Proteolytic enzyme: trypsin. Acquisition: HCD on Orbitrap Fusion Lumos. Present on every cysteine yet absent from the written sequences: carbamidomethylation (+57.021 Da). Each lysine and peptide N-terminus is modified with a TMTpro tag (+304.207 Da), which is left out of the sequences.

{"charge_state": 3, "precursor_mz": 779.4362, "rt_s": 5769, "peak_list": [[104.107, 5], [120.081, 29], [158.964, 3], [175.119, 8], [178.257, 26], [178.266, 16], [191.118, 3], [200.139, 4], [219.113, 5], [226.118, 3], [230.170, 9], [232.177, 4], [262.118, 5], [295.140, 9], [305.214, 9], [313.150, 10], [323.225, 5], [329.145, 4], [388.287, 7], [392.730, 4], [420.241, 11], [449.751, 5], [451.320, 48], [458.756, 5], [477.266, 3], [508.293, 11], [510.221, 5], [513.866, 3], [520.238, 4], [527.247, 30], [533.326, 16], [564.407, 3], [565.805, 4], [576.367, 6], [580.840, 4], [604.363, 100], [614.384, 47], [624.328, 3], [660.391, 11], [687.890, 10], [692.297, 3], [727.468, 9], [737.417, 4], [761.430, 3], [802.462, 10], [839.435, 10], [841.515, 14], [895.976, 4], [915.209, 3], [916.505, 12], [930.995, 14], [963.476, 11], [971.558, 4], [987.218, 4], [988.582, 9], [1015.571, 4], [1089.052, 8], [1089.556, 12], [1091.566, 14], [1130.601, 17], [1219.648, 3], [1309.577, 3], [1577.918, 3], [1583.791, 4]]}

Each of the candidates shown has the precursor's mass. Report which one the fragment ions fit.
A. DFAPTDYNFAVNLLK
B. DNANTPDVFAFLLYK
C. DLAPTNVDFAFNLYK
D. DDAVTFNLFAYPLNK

C
Matched b and y fragment ions: 3 for A, 4 for B, 12 for C and 2 for D.

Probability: 0.99
Fragment assignments:
- 451.320: y1 +K
- 614.384: y2 +Y
- 727.468: y3 +L
- 841.515: y4 +N
- 988.582: y5 +F
- 420.241: b1 +D
- 533.326: b2 +L
- 604.363: b3 +A
- 802.462: b5 +PT
- 916.505: b6 +N
- 1015.571: b7 +V
- 1130.601: b8 +D
- 971.558: y5-NH3
- 576.367: a3
- 191.118: int FA-CO
- 219.113: int FA
- 262.118: int FN
- 295.140: int PTN-H2O
- 313.150: int PTN
- 329.145: int NVD
- 527.247: int PTNVD
- 120.081: F immonium
- 305.214: intact tag
Probably co-isolated: GDFIPGLRVDGMDILCVR [z=3] - y1 175.119, b2 477.266, b3 624.328, y5 660.391, b4 737.417, y8 963.476